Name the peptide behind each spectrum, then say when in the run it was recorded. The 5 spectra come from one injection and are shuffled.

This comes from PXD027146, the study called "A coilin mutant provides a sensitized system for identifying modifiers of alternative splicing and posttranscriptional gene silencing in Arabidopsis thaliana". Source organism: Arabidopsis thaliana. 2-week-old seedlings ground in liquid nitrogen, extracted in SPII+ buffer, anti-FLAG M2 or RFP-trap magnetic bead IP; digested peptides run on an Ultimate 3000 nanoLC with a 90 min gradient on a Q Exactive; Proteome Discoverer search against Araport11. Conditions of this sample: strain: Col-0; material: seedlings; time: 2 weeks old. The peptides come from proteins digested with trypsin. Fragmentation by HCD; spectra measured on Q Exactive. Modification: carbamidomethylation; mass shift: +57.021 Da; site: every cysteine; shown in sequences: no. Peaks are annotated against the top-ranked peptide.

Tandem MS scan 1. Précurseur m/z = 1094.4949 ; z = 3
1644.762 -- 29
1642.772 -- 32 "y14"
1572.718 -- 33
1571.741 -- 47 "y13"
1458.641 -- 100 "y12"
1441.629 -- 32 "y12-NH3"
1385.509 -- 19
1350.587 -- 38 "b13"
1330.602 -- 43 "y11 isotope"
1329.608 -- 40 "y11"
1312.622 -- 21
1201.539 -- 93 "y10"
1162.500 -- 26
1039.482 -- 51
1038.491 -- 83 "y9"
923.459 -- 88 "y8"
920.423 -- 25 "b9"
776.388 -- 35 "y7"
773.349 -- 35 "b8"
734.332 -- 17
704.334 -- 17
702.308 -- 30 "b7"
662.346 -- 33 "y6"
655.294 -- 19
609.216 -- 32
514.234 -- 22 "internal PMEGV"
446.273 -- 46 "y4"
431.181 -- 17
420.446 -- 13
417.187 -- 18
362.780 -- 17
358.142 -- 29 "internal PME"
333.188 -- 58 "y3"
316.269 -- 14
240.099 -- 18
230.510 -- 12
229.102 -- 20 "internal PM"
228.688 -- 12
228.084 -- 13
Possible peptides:
1. TSPMEGVAFTVDDFAAAIEQYDFNSEIGTR	probable
RT: 68.4 min

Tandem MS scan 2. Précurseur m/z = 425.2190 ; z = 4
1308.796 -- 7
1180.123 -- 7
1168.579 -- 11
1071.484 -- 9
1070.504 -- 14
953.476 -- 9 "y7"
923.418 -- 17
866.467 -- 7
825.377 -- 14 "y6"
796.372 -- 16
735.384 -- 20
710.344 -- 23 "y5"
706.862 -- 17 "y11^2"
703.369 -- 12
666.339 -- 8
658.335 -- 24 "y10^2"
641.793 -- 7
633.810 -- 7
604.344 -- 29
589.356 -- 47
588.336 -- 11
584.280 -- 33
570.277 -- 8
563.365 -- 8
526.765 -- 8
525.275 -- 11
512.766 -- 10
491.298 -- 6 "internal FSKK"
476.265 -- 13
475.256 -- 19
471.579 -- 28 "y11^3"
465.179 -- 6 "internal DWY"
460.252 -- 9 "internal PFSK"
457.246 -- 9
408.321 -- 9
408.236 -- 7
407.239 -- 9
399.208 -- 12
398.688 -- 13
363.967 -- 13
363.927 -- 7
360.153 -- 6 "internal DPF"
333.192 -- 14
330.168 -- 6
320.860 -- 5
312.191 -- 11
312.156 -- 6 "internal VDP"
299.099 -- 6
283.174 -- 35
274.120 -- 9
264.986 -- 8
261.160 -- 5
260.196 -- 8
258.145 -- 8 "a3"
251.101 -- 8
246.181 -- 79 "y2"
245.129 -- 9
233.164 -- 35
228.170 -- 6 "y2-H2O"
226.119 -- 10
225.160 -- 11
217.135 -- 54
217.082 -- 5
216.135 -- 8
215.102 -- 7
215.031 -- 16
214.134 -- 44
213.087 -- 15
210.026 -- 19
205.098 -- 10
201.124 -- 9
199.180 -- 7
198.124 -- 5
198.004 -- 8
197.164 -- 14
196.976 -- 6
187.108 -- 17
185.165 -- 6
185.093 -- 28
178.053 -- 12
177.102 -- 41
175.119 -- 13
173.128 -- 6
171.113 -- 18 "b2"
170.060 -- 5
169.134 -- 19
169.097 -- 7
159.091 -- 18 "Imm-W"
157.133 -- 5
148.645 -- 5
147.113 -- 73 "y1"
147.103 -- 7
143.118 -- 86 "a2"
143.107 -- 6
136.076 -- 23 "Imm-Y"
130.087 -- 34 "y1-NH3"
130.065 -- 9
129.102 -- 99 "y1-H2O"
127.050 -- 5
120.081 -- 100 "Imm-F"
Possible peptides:
1. AVDPFSKKDWYDVK	confident
RT: 34.0 min

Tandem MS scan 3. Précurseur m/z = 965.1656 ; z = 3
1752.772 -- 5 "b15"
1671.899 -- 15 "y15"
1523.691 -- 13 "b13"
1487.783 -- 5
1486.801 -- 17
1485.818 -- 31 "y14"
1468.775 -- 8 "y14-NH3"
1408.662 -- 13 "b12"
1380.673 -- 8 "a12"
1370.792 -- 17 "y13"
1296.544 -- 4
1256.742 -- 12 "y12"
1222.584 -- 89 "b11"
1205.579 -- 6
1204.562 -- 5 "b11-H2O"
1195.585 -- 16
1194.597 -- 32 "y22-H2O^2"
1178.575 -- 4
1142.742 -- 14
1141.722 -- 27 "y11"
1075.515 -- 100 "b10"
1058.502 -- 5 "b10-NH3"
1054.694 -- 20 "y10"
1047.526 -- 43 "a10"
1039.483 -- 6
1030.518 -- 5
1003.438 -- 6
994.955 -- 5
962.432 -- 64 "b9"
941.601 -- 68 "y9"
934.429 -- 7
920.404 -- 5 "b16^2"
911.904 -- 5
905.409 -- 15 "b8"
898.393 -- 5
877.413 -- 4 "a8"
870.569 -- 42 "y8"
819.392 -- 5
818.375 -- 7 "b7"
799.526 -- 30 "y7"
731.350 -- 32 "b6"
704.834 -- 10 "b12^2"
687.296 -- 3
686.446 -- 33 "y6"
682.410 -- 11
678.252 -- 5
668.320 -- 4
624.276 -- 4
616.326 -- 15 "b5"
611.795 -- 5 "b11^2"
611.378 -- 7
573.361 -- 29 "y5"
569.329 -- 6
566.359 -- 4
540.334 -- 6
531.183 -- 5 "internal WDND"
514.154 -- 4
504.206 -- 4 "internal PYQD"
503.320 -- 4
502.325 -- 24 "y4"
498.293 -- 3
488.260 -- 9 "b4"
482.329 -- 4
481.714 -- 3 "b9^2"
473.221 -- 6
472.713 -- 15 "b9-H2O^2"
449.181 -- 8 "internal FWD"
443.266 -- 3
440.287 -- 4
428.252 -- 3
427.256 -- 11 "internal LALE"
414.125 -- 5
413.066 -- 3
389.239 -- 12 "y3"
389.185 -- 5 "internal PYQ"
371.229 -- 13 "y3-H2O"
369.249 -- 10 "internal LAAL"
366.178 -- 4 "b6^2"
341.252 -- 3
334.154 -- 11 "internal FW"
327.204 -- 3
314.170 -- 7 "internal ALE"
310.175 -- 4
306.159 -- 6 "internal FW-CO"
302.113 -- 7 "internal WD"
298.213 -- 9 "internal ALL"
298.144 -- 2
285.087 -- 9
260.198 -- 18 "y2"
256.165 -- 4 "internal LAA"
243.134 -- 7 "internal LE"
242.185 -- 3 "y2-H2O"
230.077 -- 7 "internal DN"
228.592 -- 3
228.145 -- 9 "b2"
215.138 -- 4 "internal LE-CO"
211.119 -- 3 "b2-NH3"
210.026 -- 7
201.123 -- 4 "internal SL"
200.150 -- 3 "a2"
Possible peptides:
1. RAPYQDSSGIFWDNDSLAALLALELK	confident
RT: 61.4 min

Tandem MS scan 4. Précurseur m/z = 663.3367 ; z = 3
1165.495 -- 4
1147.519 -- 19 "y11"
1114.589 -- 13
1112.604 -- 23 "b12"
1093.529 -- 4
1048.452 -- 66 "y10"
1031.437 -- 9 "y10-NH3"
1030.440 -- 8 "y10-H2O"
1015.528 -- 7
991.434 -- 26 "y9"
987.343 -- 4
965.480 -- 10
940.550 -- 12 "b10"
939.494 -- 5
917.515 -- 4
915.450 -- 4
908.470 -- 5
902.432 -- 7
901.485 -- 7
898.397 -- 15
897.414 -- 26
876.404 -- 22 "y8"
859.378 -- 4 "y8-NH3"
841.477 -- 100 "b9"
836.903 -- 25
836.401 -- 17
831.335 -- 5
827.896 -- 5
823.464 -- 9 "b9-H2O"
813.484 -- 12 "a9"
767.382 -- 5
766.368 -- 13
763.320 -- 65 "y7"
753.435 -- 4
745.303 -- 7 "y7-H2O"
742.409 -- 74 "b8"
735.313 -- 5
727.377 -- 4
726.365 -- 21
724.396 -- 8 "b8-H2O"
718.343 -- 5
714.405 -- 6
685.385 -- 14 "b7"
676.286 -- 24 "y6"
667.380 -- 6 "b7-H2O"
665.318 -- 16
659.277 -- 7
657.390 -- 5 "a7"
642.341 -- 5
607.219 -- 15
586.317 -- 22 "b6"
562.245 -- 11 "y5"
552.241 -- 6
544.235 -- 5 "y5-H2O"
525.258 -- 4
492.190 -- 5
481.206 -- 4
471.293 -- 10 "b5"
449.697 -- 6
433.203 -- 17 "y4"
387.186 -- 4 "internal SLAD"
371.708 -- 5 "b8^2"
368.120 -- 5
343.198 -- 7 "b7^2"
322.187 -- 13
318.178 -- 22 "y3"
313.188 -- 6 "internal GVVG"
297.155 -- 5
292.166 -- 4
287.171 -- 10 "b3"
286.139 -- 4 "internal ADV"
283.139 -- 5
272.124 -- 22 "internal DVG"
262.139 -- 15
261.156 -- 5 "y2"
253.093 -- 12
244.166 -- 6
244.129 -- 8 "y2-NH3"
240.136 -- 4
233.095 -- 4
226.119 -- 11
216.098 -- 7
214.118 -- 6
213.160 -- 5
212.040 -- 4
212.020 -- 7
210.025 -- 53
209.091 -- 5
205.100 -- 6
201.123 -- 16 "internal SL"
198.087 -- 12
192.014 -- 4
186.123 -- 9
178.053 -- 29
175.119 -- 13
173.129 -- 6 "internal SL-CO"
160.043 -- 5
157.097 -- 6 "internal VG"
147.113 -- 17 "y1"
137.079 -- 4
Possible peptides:
1. KASLADVGVVGDLSNEDGNK	confident
RT: 34.0 min

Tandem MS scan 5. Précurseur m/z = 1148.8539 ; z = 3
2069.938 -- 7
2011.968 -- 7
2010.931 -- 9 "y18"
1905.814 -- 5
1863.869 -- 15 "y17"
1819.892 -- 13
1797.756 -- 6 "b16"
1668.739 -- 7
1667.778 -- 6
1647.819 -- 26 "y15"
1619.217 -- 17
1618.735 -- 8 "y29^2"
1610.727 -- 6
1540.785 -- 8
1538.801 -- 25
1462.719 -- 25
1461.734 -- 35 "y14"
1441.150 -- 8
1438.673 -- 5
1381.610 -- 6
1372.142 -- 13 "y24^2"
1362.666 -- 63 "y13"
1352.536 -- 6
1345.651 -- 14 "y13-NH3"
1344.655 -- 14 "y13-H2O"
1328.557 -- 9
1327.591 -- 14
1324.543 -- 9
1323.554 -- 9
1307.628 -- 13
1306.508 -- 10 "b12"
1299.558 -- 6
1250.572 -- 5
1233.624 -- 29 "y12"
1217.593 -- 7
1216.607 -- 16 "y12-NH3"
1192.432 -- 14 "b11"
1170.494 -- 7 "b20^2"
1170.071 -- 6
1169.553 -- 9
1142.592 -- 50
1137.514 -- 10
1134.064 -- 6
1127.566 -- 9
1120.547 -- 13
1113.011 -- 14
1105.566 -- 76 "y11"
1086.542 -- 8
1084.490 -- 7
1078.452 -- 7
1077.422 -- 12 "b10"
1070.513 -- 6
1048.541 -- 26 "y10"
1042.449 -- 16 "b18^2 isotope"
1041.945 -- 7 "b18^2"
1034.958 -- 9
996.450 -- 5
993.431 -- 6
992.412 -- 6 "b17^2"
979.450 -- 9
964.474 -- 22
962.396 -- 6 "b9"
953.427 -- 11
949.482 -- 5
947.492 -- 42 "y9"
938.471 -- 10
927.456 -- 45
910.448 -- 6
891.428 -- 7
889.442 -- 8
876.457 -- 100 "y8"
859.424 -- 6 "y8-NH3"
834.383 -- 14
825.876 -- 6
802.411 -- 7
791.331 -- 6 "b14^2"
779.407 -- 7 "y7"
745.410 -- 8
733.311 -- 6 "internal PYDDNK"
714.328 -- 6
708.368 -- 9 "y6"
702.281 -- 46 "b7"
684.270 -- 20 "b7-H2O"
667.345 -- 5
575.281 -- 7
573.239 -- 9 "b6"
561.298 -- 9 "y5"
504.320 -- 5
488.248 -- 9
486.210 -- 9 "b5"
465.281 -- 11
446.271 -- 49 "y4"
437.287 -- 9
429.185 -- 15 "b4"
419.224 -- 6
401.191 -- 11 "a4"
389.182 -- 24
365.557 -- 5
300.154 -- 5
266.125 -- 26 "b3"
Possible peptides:
1. AHGYGSEPYDDNKFSEWVEQGTAPAFDASLR	confident
RT: 46.2 min